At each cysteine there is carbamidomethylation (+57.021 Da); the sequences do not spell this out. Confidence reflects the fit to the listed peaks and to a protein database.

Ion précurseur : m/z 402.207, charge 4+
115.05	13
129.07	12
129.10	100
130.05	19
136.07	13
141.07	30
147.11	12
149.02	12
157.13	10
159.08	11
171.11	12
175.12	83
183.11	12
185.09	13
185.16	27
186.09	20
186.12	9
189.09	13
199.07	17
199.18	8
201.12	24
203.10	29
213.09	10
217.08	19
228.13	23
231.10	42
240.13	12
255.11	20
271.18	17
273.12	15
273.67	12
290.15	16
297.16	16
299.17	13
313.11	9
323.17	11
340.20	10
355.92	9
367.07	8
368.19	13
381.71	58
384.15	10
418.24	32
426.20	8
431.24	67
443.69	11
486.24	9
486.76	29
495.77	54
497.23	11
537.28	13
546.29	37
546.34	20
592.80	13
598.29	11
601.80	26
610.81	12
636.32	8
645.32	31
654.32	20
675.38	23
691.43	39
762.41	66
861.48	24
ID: IGGASETEVSEKKDR
How sure: very high
Close rivals: none close
PTMs: none | Chemical formula: C65H112N20O27 | Calculated monoisotopic mass: 1604.8006 Da | Explained intensity: 66% | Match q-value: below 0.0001 | Neutral mass: 1604.799 Da | Order not shown by the fragments: I1-G2
Peak assignments: 175.12 -> y1, 431.24 -> y7++, 762.41 -> y6, 381.71 -> y6++, 495.77 -> y8++, 231.10 -> int(ET), 546.29 -> y9++, 418.24 -> y3, 645.32 -> y11-H2O++, 141.07 -> int(AS-H2O), 486.76 -> y8-H2O++, 203.10 -> int(ET-CO), 601.80 -> y10-H2O++, 861.48 -> y7, 228.13 -> b3, 675.38 -> y5, 186.09 -> int(GGA), 654.32 -> y11++, 217.08 -> int(SE), 271.18 -> a4, 199.07 -> int(SE-H2O), 290.15 -> y2, 273.12 -> y2-NH3, 368.19 -> b5-H2O, 537.28 -> y9-H2O++, 115.05 -> int(GG), 299.17 -> b4, 189.09 -> int(SE-CO), 610.81 -> y10++, 171.11 -> b2, 273.67 -> y4++, 129.07 -> int(GA), 497.23 -> b6-H2O, 159.08 -> int(AS), 598.29 -> b7-H2O, 213.09 -> int(ET-H2O)

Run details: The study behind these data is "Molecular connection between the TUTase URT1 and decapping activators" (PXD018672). This sample is of Arabidopsis thaliana origin. Anti-myc or anti-GFP magnetic bead IP from flower extracts, formaldehyde crosslinking in some; trypsin digestion; nanoLC-MS/MS on Q Exactive+ or TripleTOF 5600; spectral count quantification. The sample was digested using trypsin.